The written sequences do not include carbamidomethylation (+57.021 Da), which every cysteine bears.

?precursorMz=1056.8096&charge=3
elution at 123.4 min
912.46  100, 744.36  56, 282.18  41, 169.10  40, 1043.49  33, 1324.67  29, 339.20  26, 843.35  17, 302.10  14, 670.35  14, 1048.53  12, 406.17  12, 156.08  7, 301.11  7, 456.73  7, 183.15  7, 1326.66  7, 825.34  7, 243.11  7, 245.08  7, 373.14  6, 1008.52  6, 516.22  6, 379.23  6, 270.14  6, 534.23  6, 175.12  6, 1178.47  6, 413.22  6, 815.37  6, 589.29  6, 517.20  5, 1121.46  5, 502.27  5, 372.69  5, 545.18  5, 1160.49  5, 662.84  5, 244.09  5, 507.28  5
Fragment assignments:
156.08 → y1
169.10 → PA internal
243.11 → y2
244.09 → DQ internal
245.08 → b2
270.14 → TPA internal
282.18 → PAL internal
301.11 → GDQ internal
302.10 → b3
339.20 → PIQ internal
372.69 → y6^2+
373.14 → b4
379.23 → PAPI internal
406.17 → y3
413.22 → PALM internal
456.73 → y8^2+
502.27 → PIQY internal
516.22 → y4-H2O
517.20 → y4-NH3
534.23 → y4
545.18 → b6
662.84 → y12^2+
670.35 → PAPIQY internal
744.36 → y6
825.34 → b9-H2O
843.35 → b9
912.46 → y8
1043.49 → y9
1121.46 → b11
1178.47 → b12
1324.67 → y12
Suggested sequence: DEGAGDQGIMFGYATTETPALMPAPIQYSH (0.99)
Modifications: none; Monoisotopic mass: 3167.4216 Da; Matched intensity: 90%; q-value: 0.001; Protein match: S-adenosylmethionine synthase (metK, Q5LLL2); Protein positions: 121-150; Organism: Ruegeria pomeroyi; Measured neutral mass: 3167.407 Da; Stretches of unproven order: D1-E2, G5-D6, Q7-I9, M10-F11, Y13-T18, P19-L21, P23-A24, P25-I26

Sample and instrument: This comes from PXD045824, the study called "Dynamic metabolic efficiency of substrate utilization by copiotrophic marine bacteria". The study covers Alteromonas macleodii and Ruegeria pomeroyi DSS-3. enzyme=trypsin. The measurements were made on Orbitrap Fusion.